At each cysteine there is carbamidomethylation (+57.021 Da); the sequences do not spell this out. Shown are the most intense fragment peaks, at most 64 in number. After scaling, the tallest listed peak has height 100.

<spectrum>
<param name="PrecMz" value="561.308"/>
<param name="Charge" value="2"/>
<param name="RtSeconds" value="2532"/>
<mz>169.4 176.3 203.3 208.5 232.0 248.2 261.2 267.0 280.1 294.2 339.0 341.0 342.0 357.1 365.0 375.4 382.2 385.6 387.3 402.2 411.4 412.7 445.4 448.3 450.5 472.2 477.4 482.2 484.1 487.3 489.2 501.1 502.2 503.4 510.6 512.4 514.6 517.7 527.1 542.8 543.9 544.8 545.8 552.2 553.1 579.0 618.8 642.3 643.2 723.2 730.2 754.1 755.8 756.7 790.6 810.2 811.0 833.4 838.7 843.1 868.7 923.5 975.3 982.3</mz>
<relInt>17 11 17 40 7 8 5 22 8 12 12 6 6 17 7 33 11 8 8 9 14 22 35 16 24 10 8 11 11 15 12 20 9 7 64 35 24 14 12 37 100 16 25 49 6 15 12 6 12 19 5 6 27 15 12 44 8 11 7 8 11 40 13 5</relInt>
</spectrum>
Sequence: TPLSMFLANK
How sure: 99%
Alternatives: nothing close
Formula: C51H84N12O14S
Calculated mass: 1120.5951 Da
Share of listed intensity explained: 25%
Bonds covered: 7 of 9
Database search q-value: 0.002
Protein: Putative pyruvate, phosphate dikinase regulatory protein (C8U37_10937, A0A2T5IKC6)
Position in protein: 161-170
Organism: Trichococcus patagoniensis
Fragment ions:
261.2 y2+
294.2 b3-H2O+
445.4 y4+
510.6 y9++
552.2 p-H2O++
723.2 y6+
810.2 y7+
811.0 y7+ 13C
923.5 y8+
975.3 b9+

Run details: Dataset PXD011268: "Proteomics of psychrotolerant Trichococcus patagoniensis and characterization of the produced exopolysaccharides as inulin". In terms of species, the sample is from Trichococcus patagoniensis. Enzyme: trypsin. Instrument = LTQ Orbitrap; fragmentation = CID. Fragment m/z values are accurate only to about 0.5.